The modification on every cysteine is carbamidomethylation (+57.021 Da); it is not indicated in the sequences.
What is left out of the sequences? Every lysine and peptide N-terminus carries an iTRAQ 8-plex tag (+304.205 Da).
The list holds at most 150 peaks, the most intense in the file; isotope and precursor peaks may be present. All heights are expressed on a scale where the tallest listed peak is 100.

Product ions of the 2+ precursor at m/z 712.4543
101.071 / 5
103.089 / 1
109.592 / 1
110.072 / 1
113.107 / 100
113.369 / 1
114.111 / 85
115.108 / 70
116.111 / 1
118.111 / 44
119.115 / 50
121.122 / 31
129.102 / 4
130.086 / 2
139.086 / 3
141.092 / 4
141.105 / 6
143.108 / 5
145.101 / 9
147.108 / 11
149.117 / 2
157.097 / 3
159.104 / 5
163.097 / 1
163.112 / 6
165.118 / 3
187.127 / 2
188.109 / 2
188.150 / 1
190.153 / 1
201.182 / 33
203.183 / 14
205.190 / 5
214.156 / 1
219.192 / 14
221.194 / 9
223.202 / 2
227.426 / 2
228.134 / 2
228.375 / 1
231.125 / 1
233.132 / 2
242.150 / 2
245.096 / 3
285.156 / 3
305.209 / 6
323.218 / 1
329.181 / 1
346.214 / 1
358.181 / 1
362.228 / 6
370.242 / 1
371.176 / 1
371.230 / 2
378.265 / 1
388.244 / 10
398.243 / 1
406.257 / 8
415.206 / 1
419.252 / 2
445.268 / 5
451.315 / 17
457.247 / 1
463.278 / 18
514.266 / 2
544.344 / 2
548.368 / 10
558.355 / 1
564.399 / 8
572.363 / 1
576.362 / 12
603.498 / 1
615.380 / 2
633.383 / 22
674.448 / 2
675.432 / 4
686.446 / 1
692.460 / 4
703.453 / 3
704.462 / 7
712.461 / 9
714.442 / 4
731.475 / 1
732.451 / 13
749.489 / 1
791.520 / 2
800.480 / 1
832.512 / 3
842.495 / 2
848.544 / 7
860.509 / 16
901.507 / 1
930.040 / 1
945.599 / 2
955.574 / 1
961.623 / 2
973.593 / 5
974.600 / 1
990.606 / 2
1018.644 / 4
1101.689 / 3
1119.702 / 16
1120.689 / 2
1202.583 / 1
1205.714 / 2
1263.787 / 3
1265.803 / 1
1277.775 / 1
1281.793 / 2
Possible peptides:
1) TGIGVQLK: 99%
PTMs: only the fixed ones | Molecular formula: C50[13C]14H114N16[15N]2O17 | Explained intensity: 69% | Cleavages seen: 7 of 7 | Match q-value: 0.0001 | Observed mass: 1422.894 Da | Order not shown by the fragments: none
Annotated peaks:
immonium Q 101.071
reporter 113.107
reporter 114.111
reporter 115.108
reporter 116.111
reporter 118.111
reporter 119.115
reporter 121.122
int GIG 228.134
int GVQ 285.156
cleaved tag 305.209
a1 378.265
b1 406.257
b2-H2O 445.268
y1 451.315
b2 463.278
a3 548.368
b3-H2O 558.355
y2 564.399
b3 576.362
b4 633.383
y3-H2O 674.448
y3-NH3 675.432
y3 692.460
prec-H2O^2 703.453
b5-H2O 714.442
b5 732.451
y4 791.520
a6 832.512
b6-H2O 842.495
y5 848.544
b6 860.509
a7 945.599
b7-H2O 955.574
y6 961.623
b7 973.593
b7 13C 974.600
y7 1018.644

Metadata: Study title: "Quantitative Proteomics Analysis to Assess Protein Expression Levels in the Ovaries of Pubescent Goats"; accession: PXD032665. The sample was prepared from Capra hircus. Conditions of this sample: strain: Anhui white goat; material: ovary; itraq mix: prepubertal and pubertal ovaries. Digested with trypsin. Tandem mass spectra were obtained on Q Exactive HF.